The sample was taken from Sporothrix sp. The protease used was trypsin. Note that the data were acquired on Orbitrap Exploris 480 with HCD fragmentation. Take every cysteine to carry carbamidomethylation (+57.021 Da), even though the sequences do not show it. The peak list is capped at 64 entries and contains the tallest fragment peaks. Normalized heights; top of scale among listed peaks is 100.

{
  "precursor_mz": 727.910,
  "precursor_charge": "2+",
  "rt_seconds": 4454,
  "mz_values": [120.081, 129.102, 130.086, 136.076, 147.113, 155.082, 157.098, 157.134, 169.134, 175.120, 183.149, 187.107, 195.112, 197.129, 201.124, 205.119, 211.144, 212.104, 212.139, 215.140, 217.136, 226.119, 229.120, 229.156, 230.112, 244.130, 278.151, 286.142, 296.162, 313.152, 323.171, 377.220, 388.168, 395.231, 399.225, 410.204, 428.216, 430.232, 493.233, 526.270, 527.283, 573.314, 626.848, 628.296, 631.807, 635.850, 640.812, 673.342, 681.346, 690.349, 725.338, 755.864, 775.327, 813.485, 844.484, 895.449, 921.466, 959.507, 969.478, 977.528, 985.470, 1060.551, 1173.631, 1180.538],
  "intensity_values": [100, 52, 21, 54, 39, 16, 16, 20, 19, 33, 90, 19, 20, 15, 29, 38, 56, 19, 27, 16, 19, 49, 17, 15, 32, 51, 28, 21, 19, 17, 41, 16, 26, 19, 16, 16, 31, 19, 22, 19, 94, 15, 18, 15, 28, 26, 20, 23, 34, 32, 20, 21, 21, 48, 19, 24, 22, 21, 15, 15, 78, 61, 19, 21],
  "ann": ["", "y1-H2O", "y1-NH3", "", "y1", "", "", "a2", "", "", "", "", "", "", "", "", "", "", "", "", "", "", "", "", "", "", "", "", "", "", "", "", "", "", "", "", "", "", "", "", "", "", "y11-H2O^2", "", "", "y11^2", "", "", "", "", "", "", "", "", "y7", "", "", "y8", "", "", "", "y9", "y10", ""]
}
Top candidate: IAPLTDEDIQVLK
ID confidence: good, 90%
Calculated monoisotopic mass: 1453.8028 Da
Share of listed intensity explained: 15%
Cleavages seen: 6 of 12
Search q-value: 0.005
Order taken from the database: I1-A2, E7-L12